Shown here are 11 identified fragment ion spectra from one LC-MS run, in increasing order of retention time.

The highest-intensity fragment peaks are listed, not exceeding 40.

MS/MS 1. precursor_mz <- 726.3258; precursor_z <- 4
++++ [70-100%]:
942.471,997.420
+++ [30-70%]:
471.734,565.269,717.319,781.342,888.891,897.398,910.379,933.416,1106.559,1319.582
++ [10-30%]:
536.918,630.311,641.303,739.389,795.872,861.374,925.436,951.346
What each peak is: 997.420 -> y9 | 942.471 -> b9 | 565.269 -> y5 | 781.342 -> y7 | 1319.582 -> b12 | 910.379 -> y8 | 471.734 -> b9²⁺ | 933.416 -> y9-CH4SO | 925.436 -> b9-NH3 | 630.311 -> y6-CH4SO | 861.374 -> b15²⁺
Putative IDs:
  QLREETGAGMMDC(cam)KNALSESEGDM(ox)VK (0.90)
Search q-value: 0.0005
Precursor neutral mass: 2901.274 Da

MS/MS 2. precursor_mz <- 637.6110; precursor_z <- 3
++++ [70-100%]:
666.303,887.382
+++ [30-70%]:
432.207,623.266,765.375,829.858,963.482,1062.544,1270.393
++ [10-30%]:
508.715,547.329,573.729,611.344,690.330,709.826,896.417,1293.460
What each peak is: 887.382 -> y14²⁺ | 666.303 -> y5 | 765.375 -> y6 | 829.858 -> y13²⁺ | 432.207 -> y3 | 623.266 -> b10²⁺ | 573.729 -> b9²⁺ | 896.417 -> y7
Putative IDs:
  HDDRPC(cam)SFMVYAPC(cam)R (0.90)
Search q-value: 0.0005
Precursor neutral mass: 1909.811 Da

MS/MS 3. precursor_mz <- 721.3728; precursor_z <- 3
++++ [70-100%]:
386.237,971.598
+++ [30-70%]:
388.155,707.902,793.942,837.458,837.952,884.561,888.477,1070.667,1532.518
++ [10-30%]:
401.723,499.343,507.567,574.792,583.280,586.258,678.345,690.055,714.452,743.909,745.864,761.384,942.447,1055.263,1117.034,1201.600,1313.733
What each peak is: 971.598 -> y10 | 386.237 -> y4 | 707.902 -> y14²⁺ | 837.458 -> y17²⁺ | 793.942 -> y16²⁺ | 884.561 -> y9 | 1070.667 -> y11 | 1313.733 -> y13 | 714.452 -> y7
Putative IDs:
  DSNATSTATNEVSGISKLPAAK (0.90)
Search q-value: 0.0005
Precursor neutral mass: 2161.097 Da

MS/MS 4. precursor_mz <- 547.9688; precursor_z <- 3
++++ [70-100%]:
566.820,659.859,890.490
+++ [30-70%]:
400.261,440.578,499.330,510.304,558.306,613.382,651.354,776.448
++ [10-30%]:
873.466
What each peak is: 659.859 -> y10²⁺ | 890.490 -> y7 | 566.820 -> y9²⁺ | 613.382 -> y5 | 651.354 -> y10-NH3²⁺ | 558.306 -> y9-NH3²⁺ | 776.448 -> y6 | 873.466 -> y7-NH3
Putative IDs:
  (pyro)-QLVWNKNYNVKPR (0.99)
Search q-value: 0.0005
Precursor neutral mass: 1640.885 Da

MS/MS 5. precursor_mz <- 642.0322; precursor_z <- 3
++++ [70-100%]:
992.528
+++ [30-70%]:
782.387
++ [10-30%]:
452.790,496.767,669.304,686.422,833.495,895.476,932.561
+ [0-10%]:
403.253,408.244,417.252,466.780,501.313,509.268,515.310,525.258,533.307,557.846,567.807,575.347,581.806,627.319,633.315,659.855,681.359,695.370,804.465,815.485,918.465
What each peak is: 992.528 -> y9 | 782.387 -> y7 | 496.767 -> y9²⁺ | 932.561 -> b9 | 686.422 -> b7 | 669.304 -> y6 | 833.495 -> b8 | 895.476 -> y8 | 509.268 -> y5 | 815.485 -> b8-H2O | 408.244 -> b8-H2O²⁺ | 417.252 -> b8²⁺ | 466.780 -> b9²⁺ | 515.310 -> b10²⁺
Putative IDs:
  KGTITGKFVPILC(cam)GSAFK (0.90)
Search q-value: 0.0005
Precursor neutral mass: 1923.075 Da

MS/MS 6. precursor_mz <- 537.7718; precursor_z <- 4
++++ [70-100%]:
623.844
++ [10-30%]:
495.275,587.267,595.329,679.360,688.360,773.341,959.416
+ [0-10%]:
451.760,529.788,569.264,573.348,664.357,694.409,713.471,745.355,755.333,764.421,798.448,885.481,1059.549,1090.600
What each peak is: 623.844 -> y11²⁺ | 688.360 -> y12²⁺ | 773.341 -> b6 | 495.275 -> y8²⁺ | 587.267 -> b5 | 959.416 -> b8 | 679.360 -> y12-H2O²⁺ | 595.329 -> y10²⁺ | 451.760 -> y7²⁺ | 529.788 -> y9-H2O²⁺ | 745.355 -> a6 | 1059.549 -> y9-NH3 | 885.481 -> y7-NH3 | 755.333 -> b6-H2O | 569.264 -> b5-H2O | 573.348 -> y4 | 798.448 -> y6-NH3
Putative IDs:
  KVDEDWEGISSSLEEIRR (0.90)
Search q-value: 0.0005
Precursor neutral mass: 2147.058 Da

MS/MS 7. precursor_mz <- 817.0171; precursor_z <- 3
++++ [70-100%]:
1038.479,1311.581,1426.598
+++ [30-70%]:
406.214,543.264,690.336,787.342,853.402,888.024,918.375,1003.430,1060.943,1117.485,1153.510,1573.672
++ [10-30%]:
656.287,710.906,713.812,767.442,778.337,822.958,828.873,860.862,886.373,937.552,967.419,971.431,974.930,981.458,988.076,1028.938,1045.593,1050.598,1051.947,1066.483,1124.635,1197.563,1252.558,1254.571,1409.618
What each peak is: 1311.581 -> y12 | 1426.598 -> y13 | 1038.479 -> y9 | 1573.672 -> y14 | 1060.943 -> y19²⁺ | 543.264 -> y5 | 690.336 -> y6 | 918.375 -> y16²⁺ | 1003.430 -> y18²⁺ | 853.402 -> y7 | 1117.485 -> y20²⁺ | 1153.510 -> y10 | 787.342 -> y14²⁺ | 1254.571 -> y11 | 656.287 -> y12²⁺ | 971.431 -> y18-CH4SO²⁺ | 1051.947 -> y19-H2O²⁺ | 860.862 -> y15²⁺ | 886.373 -> y16-CH4SO²⁺ | 1028.938 -> y19-CH4SO²⁺ | 981.458 -> y8 | 713.812 -> y13²⁺ | 778.337 -> y14-H2O²⁺
Putative IDs:
  NTLDGLDM(ox)FDGTDGQYFHSGSR (0.99)
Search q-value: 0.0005
Precursor neutral mass: 2448.029 Da

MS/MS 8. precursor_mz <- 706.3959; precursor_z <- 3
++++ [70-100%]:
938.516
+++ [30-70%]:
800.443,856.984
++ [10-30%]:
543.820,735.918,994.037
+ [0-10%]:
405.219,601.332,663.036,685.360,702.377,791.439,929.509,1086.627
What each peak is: 938.516 -> y16²⁺ | 800.443 -> y14²⁺ | 856.984 -> y15²⁺ | 735.918 -> y13²⁺ | 543.820 -> y9²⁺ | 994.037 -> y17-NH3²⁺ | 405.219 -> b3 | 791.439 -> y14-H2O²⁺ | 1086.627 -> y9 | 929.509 -> y16-H2O²⁺ | 601.332 -> y10²⁺
Putative IDs:
  LQYLEGVIDERNVNITLK (0.90)
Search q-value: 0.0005
Precursor neutral mass: 2116.166 Da

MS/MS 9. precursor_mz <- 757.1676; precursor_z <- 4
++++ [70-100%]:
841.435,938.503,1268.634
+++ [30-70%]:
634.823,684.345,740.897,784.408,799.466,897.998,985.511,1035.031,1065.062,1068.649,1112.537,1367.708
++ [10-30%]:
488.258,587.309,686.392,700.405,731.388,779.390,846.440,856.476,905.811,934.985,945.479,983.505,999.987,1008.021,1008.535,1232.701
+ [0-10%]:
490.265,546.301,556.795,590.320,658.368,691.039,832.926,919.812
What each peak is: 938.503 -> y27³⁺ | 1268.634 -> y12 | 841.435 -> y16²⁺ | 684.345 -> y13²⁺ | 1367.708 -> y13 | 1112.537 -> y10 | 1068.649 -> b11 | 634.823 -> y12²⁺ | 784.408 -> y15²⁺ | 799.466 -> b8 | 740.897 -> y14²⁺ | 983.505 -> y9 | 846.440 -> y8 | 1008.021 -> y19²⁺ | 700.405 -> b7 | 832.926 -> y16-NH3²⁺ | 490.265 -> y5
Putative IDs:
  VLTSGNKVVLGYLNSLVGVEHDQLNAASK (0.99)
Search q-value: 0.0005
Precursor neutral mass: 3024.641 Da

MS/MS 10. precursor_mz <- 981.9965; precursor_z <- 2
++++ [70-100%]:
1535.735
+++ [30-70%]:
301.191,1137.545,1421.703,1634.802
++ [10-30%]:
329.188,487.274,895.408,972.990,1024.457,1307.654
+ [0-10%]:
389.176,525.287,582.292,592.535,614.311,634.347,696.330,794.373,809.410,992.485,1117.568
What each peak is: 1535.735 -> y14 | 301.191 -> y3 | 1421.703 -> y13 | 1137.545 -> y9 | 1634.802 -> y15 | 329.188 -> b3 | 1024.457 -> y8 | 895.408 -> y7 | 972.990 -> precursor-H2O²⁺ | 487.274 -> y4 | 1307.654 -> y11 | 794.373 -> y6 | 809.410 -> b9-NH3 | 696.330 -> b8-NH3 | 634.347 -> y5 | 582.292 -> b6-NH3
Putative IDs:
  QSLVNGGGIIETC(cam)FWPGK (0.99)
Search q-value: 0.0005
Precursor neutral mass: 1961.978 Da

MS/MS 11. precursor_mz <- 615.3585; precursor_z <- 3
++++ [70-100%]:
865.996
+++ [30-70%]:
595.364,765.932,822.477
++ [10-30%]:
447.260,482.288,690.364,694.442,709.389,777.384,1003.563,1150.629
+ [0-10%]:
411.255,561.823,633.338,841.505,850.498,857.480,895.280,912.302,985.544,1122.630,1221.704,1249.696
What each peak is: 865.996 -> y15²⁺ | 822.477 -> y14²⁺ | 765.932 -> y13²⁺ | 595.364 -> y5 | 482.288 -> y4 | 1150.629 -> b10 | 709.389 -> y12²⁺ | 1003.563 -> b9 | 694.442 -> y6 | 1122.630 -> a10 | 857.480 -> y15-NH3²⁺ | 841.505 -> y7 | 1221.704 -> a11 | 985.544 -> b9-H2O | 1249.696 -> b11
Putative IDs:
  LSLLDRGFTFVIAHVR (0.99)
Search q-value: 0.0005
Precursor neutral mass: 1843.054 Da

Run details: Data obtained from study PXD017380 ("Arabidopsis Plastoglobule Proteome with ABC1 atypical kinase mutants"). Sample: Arabidopsis thaliana. Sample conditions: strain: Col-0; time: 2.5 weeks growth; medium: soil, 16 hour photoperiod. Protease used: trypsin. Instrument of acquisition: Q Exactive.